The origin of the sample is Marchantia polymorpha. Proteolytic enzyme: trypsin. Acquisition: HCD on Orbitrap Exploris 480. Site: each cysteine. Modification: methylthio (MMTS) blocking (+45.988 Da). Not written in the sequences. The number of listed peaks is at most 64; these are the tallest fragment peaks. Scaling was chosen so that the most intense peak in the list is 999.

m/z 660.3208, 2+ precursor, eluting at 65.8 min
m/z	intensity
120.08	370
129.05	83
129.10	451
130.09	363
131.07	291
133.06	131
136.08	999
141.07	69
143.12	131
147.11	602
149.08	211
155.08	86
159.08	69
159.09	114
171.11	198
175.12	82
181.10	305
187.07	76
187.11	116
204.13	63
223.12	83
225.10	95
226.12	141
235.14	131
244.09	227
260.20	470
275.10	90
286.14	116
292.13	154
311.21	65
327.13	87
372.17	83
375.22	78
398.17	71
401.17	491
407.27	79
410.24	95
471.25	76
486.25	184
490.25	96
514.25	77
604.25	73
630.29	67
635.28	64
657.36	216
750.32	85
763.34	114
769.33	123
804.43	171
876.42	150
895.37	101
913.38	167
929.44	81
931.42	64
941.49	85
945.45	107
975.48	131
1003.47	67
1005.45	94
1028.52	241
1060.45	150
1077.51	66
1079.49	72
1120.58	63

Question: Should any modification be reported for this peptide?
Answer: No, none.

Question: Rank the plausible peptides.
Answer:
1. YQSHFSYFIK (99%)

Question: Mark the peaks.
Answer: 120.08 is immonium F, 129.10 is y1-H2O, 130.09 is y1-NH3, 136.08 is immonium Y, 147.11 is y1, 225.10 is int SH, 260.20 is y2, 275.10 is b2-NH3, 292.13 is b2, 372.17 is int SHF, 398.17 is int FSY, 407.27 is y3, 471.25 is y7(2+), 657.36 is y5, 750.32 is b6, 804.43 is y6, 895.37 is b7-H2O, 913.38 is b7, 941.49 is y7, 1028.52 is y8, 1060.45 is b8

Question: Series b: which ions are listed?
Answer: b2, b6, b7 and b8.

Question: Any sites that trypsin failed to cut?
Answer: It has none.

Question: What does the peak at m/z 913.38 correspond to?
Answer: The ion b7 accounts for m/z 913.38: the first 7 residues (YQSHFSY), charge 1+.